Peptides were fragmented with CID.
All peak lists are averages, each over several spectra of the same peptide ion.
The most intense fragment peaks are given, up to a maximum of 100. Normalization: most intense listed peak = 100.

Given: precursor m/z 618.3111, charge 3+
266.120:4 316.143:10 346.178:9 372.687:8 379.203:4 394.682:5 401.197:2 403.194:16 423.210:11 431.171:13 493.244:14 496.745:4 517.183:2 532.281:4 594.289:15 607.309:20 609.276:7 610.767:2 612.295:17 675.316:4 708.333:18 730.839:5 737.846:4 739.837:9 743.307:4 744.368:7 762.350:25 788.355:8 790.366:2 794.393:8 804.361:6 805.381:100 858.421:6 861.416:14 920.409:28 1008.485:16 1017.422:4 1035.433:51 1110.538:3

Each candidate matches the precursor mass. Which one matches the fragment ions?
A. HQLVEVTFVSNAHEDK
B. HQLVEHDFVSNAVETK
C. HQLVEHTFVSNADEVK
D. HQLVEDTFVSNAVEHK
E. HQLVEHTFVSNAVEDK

The answer is C. Matched ions (b and y): 6 for A, 8 for B, 16 for C, 6 for D and 14 for E.

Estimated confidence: high
Peak assignments:
266.120 → b2+
372.687 → b6++
379.203 → b3+
423.210 → b7++
496.745 → b8++
607.309 → b5+
612.295 → precursor-H2O+++
675.316 → y6+
730.839 → b13-H2O++
737.846 → y13++
739.837 → b13++
744.368 → b6+
762.350 → y7+
794.393 → y14++
804.361 → b14++
858.421 → y15++
861.416 → y8+
1008.485 → y9+